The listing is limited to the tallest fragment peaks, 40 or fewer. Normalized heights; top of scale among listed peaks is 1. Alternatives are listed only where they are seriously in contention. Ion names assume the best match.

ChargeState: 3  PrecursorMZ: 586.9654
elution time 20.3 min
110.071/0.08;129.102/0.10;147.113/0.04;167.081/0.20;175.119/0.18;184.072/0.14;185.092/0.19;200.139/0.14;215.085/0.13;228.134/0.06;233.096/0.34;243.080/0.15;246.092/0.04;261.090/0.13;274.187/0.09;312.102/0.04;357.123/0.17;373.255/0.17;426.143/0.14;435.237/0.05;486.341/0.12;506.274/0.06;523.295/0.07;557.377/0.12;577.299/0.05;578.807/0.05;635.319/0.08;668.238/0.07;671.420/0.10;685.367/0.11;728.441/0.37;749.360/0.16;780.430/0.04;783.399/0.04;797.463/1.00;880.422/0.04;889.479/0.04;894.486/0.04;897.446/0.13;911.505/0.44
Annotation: 175.12 [y1 +R], 435.24 [y3 +LM[Oxidation]], 506.27 [y4 +A], 635.32 [y5 +E], 749.36 [y6 +N], 228.13 [b2 +NI], 783.40 [b8], 897.45 [b9 +N], 685.37 [y6-CH4SO], 880.42 [b9-NH3], 200.14 [a2]
Possible sequences:
1. NIKPN[Deamidated]GGTNINEALM[Oxidation]R (probable, 90%)
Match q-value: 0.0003

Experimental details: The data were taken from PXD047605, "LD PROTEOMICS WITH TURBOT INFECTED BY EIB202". Sample origin: Scophthalmus maximus. Sample conditions: material: liver lipid droplets; time: 48 hours post-injection; treatment: PBS injection (control). Digestion: trypsin. Fragment spectra were generated by HCD and measured on Q Exactive HF.